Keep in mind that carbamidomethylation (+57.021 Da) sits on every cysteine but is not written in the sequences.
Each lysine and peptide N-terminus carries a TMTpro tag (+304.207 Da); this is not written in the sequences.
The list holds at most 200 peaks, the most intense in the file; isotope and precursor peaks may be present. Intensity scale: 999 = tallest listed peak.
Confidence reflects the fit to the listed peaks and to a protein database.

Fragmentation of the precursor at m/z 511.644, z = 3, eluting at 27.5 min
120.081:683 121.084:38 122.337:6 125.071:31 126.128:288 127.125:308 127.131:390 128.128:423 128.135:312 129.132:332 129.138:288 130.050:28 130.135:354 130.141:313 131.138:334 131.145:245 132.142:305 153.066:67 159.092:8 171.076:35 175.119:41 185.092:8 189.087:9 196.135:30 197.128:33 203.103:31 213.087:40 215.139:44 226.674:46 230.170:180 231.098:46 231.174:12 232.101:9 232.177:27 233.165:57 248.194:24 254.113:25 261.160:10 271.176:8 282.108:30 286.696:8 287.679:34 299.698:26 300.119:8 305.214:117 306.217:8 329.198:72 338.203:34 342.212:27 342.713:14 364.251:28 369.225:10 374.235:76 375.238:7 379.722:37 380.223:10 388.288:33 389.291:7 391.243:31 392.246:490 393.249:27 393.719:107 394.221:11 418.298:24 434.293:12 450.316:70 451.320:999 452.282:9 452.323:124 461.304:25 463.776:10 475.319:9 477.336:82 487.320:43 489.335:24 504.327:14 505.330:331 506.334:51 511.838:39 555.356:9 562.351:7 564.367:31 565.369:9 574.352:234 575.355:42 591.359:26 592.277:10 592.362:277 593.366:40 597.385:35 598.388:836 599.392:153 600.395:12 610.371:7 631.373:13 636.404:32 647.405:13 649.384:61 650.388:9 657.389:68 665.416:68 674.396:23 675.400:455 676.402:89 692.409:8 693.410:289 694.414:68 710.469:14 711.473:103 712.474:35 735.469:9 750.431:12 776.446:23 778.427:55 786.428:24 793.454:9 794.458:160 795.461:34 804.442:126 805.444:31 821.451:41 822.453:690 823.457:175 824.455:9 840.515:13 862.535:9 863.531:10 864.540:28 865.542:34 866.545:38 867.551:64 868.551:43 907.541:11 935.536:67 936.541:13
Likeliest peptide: SLSTELFK
Certainty: possible
Also possible: SLSTEIFK [possible]
Observed mass: 1531.910 Da
Identified fragments, taking the likeliest candidate: y1 at 451.320, y2 at 598.388, b5 at 822.453, immonium F at 120.081, b1 at 392.246, b4-H2O at 675.400, reporter ion at 128.128, reporter ion at 127.131, reporter ion at 130.135, reporter ion at 131.138, reporter ion at 129.132, b2 at 505.330, reporter ion at 130.141, reporter ion at 128.135, reporter ion at 127.125, reporter ion at 132.142, b4 at 693.410, reporter ion at 129.138, reporter ion at 126.128, b3 at 592.362, reporter ion at 131.145, b3-H2O at 574.352, b5 M+1 at 823.457, a5 at 794.458, y2 M+1 at 599.392, b5-H2O at 804.442, y1 M+1 at 452.323, tag ion at 305.214, y3 at 711.473, b4-H2O M+1 at 676.402, a2 at 477.336, a4 at 665.416, b4 M+1 at 694.414, b6 at 935.536, int. LF-CO at 233.165, b2 M+1 at 506.334, int. TE at 231.098, b2-H2O at 487.320, b3-H2O M+1 at 575.355, b3 M+1 at 593.366, int. TE-H2O at 213.087, immonium F M+1 at 121.084, int. ST-H2O at 171.076, y3 M+1 at 712.474, a5 M+1 at 795.461, b5-H2O M+1 at 805.444, int. TE-CO at 203.103, a3 at 564.367, a1 at 364.251, b1 M+1 at 393.249, y2++ at 299.698, y4 at 840.515, b6 M+1 at 936.541, y2 M+2 at 600.395, y1-NH3 at 434.293, a6 at 907.541, int. LF at 261.160, int. TE M+1 at 232.101, int. ST at 189.087, a3 M+1 at 565.369, b5 M+2 at 824.455, tag ion M+1 at 306.217

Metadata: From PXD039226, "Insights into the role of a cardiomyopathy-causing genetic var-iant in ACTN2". The specimen is from Mus musculus. E15.5 ventricular samples prepared and TMTpro 16-plex labelled with the EasyPep mini MS sample prep kit; LC-MS/MS on a Q Exactive HF; Proteome Discoverer 2.2 search against UniProt at 5% FDR. The sample: strain: C57BL/6J; material: embryonic heart ventricle; time: embryonic day 15.5; multiplexed genotypes: wild type and homozygous Actn2 p.Met228Thr (6 each). Proteins were proteolysed with trypsin. Source instrument: Q Exactive HF.